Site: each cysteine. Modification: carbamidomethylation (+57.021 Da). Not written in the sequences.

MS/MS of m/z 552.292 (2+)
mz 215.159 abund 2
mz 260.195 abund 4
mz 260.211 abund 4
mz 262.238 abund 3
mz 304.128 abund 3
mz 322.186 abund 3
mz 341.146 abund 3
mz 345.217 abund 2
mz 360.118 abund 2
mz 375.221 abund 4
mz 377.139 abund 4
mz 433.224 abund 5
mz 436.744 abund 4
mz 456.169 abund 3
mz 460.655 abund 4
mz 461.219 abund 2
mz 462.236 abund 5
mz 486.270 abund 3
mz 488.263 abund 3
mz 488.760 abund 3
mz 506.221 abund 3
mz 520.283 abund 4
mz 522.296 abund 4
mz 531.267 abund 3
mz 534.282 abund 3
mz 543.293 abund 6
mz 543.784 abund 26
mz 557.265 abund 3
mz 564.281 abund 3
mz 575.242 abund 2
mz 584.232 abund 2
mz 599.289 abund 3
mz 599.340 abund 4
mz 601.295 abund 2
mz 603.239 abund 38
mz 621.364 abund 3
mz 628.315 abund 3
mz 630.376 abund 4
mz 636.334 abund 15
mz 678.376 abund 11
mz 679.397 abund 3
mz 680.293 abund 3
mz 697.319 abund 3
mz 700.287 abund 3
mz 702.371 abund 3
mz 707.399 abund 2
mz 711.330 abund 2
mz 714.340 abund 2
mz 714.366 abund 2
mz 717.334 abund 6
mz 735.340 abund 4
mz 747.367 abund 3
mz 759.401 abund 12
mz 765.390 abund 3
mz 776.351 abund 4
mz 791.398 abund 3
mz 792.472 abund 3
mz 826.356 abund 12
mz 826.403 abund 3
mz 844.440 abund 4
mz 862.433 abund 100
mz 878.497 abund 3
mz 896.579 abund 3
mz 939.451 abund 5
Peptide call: QLPENFDLK
Posterior probability: 99%
Modifications: none
Calculated monoisotopic mass: 1102.5659 Da
Bonds covered: 7 of 8
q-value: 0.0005
Measured neutral mass: 1102.569 Da
Order not shown by the fragments: L8-K9
Peak identities:
mz 215.159 abund 2 <unassigned>
mz 260.195 abund 4 <y2+>
mz 260.211 abund 4 <unassigned>
mz 262.238 abund 3 <unassigned>
mz 304.128 abund 3 <unassigned>
mz 322.186 abund 3 <unassigned>
mz 341.146 abund 3 <int. PEN>
mz 345.217 abund 2 <unassigned>
mz 360.118 abund 2 <unassigned>
mz 375.221 abund 4 <y3+>
mz 377.139 abund 4 <unassigned>
mz 433.224 abund 5 <unassigned>
mz 436.744 abund 4 <unassigned>
mz 456.169 abund 3 <unassigned>
mz 460.655 abund 4 <unassigned>
mz 461.219 abund 2 <unassigned>
mz 462.236 abund 5 <unassigned>
mz 486.270 abund 3 <unassigned>
mz 488.263 abund 3 <y8++>
mz 488.760 abund 3 <y8++ iso1>
mz 506.221 abund 3 <unassigned>
mz 520.283 abund 4 <unassigned>
mz 522.296 abund 4 <y4+>
mz 531.267 abund 3 <unassigned>
mz 534.282 abund 3 <unassigned>
mz 543.293 abund 6 <prec-H2O++>
mz 543.784 abund 26 <prec-NH3++>
mz 557.265 abund 3 <unassigned>
mz 564.281 abund 3 <b5-H2O+>
mz 575.242 abund 2 <unassigned>
mz 584.232 abund 2 <unassigned>
mz 599.289 abund 3 <unassigned>
mz 599.340 abund 4 <unassigned>
mz 601.295 abund 2 <unassigned>
mz 603.239 abund 38 <int. PENFD>
mz 621.364 abund 3 <unassigned>
mz 628.315 abund 3 <unassigned>
mz 630.376 abund 4 <unassigned>
mz 636.334 abund 15 <y5+>
mz 678.376 abund 11 <unassigned>
mz 679.397 abund 3 <unassigned>
mz 680.293 abund 3 <unassigned>
mz 697.319 abund 3 <unassigned>
mz 700.287 abund 3 <unassigned>
mz 702.371 abund 3 <unassigned>
mz 707.399 abund 2 <unassigned>
mz 711.330 abund 2 <unassigned>
mz 714.340 abund 2 <unassigned>
mz 714.366 abund 2 <unassigned>
mz 717.334 abund 6 <unassigned>
mz 735.340 abund 4 <unassigned>
mz 747.367 abund 3 <y6-H2O+>
mz 759.401 abund 12 <unassigned>
mz 765.390 abund 3 <y6+>
mz 776.351 abund 4 <unassigned>
mz 791.398 abund 3 <unassigned>
mz 792.472 abund 3 <unassigned>
mz 826.356 abund 12 <unassigned>
mz 826.403 abund 3 <unassigned>
mz 844.440 abund 4 <unassigned>
mz 862.433 abund 100 <y7+>
mz 878.497 abund 3 <unassigned>
mz 896.579 abund 3 <unassigned>
mz 939.451 abund 5 <b8-H2O+>

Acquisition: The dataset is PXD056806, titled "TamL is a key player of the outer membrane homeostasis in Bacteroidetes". Taxonomy: Flavobacterium johnsoniae. enzyme=trypsin. The data come from timsTOF Pro.